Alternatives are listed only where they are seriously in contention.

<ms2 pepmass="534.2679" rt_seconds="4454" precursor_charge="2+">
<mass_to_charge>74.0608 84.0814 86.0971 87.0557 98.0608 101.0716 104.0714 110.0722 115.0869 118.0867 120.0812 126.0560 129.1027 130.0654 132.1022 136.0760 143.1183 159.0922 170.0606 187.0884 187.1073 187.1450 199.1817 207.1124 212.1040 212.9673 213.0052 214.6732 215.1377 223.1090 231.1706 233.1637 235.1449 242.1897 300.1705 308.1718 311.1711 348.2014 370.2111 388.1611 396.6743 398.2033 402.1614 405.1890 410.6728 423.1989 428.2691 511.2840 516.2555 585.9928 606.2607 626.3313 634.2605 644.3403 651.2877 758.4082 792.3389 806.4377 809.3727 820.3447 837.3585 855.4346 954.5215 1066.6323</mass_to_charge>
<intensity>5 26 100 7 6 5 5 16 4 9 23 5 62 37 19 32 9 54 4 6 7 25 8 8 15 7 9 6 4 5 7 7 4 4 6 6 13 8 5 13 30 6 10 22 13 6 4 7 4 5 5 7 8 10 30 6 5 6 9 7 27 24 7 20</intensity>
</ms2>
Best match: GLHDNNWVL
Match probability: 99%
Modifications: none | Calculated monoisotopic mass: 1066.5196 Da | Error: +1.5 ppm | Backbone bonds with an ion: 5 of 8 | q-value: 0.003 | Protein: F-box only protein 46 (FBXO46, Q6PJ61) | Residues: 579-587
Fragment ions: y1 +L 132.10, y2 +V 231.17, b3 +GLH 308.17, b4 +D 423.20, b4(2+) 212.10, b6 +NN 651.29, b7 +W 837.36, b4-18 405.19, b6-17 634.26, b7-17 820.34, b7-17(2+) 410.67, a2 143.12, a7 809.37, Imm-L/I 86.10, Imm-N 87.06, Imm-H 110.07, Imm-W 159.09

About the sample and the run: Taxon: Homo sapiens. Sample conditions: extract: MHC class I immunoprecipitated peptides. There was no protease digestion in this experiment. Measurements were performed with orbitrap as the instrument.